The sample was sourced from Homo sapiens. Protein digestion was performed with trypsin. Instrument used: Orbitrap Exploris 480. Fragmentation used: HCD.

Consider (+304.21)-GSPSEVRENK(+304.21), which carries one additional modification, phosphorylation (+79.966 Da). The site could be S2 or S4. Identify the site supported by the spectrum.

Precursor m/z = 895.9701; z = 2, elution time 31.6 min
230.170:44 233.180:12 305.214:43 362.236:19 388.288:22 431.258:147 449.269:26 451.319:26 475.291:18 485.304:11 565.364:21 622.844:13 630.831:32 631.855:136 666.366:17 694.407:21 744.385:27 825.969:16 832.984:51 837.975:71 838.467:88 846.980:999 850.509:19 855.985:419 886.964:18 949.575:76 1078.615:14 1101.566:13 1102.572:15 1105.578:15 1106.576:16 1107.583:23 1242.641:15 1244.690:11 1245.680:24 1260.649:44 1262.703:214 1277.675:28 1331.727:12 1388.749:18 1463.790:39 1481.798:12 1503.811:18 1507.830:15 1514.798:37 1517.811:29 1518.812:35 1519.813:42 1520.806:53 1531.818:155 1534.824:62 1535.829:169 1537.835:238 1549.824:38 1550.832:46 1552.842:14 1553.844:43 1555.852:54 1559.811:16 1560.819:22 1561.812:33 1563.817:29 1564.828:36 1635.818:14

The signal assigned to y8++ at 631.855 and y8 at 1262.703 is compatible with S2 and not with S4. The residue carrying it is S2: (+304.21)-GS(+79.97)PSEVRENK(+304.21).

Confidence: high, 99%
Ion assignments:
- y1, 451.319
- y2, 565.364
- y3, 694.407
- y4, 850.509
- y5, 949.575
- y5++, 475.291
- y6, 1078.615
- y8, 1262.703
- y8++, 631.855
- b1, 362.236
- y8-H2O, 1244.690
- y8-NH3, 1245.680
- y8-H2O++, 622.844
- y9-H3PO4, 1331.727
- y9-H3PO4++, 666.366
- b2-H3PO4, 431.258
- b5-H3PO4, 744.385
- b9-H3PO4, 1242.641
- prec-H3PO4++, 846.980
- prec-H2O++, 886.964
- whole tag, 305.214